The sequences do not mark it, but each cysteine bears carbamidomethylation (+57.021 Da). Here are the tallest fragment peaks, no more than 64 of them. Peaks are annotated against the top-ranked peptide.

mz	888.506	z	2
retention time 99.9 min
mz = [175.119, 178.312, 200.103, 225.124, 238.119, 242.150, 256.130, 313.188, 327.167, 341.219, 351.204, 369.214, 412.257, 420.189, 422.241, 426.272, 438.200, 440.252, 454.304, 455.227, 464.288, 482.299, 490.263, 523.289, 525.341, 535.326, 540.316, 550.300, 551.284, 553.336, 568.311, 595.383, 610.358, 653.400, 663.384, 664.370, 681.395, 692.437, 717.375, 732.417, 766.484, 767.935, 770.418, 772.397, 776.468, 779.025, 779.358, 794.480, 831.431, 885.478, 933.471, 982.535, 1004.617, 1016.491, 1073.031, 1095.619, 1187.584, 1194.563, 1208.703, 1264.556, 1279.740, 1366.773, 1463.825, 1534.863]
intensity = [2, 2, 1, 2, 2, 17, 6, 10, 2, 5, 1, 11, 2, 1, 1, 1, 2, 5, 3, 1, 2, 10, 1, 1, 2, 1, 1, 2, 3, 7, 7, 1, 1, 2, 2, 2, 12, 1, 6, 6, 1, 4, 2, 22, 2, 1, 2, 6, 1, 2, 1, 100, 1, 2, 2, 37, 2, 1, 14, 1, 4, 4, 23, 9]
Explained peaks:
175.119  y(1) +R
490.263  y(4) +SVE
772.397  y(7) +PGQ
885.478  y(8) +L
982.535  y(9) +P
1095.619  y(10) +L
1208.703  y(11) +I
1279.740  y(12) +A
1366.773  y(13) +S
1463.825  y(14) +P
732.417  y(14)^2
1534.863  y(15) +A
767.935  y(15)^2
242.150  b(2) +IQ
313.188  b(3) +A
568.311  b(6) +PSA
681.395  b(7) +I
794.480  b(8) +L
1004.617  b(10) +PL
225.124  b(2)-17
550.300  b(6)-18
551.284  b(6)-17
663.384  b(7)-18
664.370  b(7)-17
776.468  b(8)-18
540.316  a(6)
653.400  a(7)
766.484  a(8)
200.103  internal-QA
238.119  internal-APS-18
256.130  internal-APS
327.167  internal-APSA
369.214  internal-PSAI
482.299  internal-PSAIL
Plausible peptides:
  IQAPSAILPLPGQSVER (very high, 99%)
Modified residues: none | Chemical formula: C79H134N22O24 | Bonds covered: 11 of 16 | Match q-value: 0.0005 | From protein: Inter-alpha-trypsin inhibitor heavy chain H4 (ITIH4, Q14624) | Taxon: Homo sapiens | Termini: one end was not made by the enzyme | Residues the ladder does not order: I1-Q2, P11-Q13, S14-E16

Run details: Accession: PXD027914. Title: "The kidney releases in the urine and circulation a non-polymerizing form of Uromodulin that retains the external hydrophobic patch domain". Organism(s): Homo sapiens. The sample: method: Orbitrap Fusion Lumos, trypsin digest, EThcD. Peptides were generated by digestion with trypsin. The spectra were recorded with HCD fragmentation.